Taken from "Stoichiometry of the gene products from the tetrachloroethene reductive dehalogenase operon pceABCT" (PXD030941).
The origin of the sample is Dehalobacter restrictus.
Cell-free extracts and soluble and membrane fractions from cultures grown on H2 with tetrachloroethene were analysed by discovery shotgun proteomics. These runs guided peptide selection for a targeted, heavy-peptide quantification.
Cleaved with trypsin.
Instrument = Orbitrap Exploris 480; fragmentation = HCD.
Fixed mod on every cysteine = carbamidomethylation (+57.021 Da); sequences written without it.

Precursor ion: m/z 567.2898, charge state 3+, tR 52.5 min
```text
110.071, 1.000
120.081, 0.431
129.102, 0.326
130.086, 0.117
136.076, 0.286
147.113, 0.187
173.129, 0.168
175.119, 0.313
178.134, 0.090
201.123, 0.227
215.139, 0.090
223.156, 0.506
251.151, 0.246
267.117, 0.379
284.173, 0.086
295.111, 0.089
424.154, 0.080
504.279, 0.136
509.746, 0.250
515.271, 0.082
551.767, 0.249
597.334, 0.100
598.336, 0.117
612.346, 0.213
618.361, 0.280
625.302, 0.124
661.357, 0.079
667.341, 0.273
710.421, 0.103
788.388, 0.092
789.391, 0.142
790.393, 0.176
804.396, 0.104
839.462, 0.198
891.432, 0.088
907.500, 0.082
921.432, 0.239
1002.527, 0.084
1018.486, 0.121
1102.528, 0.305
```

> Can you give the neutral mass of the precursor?
Neutral mass: 1698.848 Da; formula: (m/z − 1.00728) × 3.

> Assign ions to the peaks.
immonium H at 110.071, immonium F at 120.081, immonium Y at 136.076, internal IS-CO at 173.129, y1 at 175.119, internal IS at 201.123, a2 at 223.156, b2 at 251.151, y4 at 504.279, y9++ at 551.767, b5 at 598.336, y10++ at 625.302, y5 at 667.341, y6 at 804.396, y7 at 891.432, y9 at 1102.528

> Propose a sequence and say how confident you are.
- HISIFPNSHYVTER - confident, 99%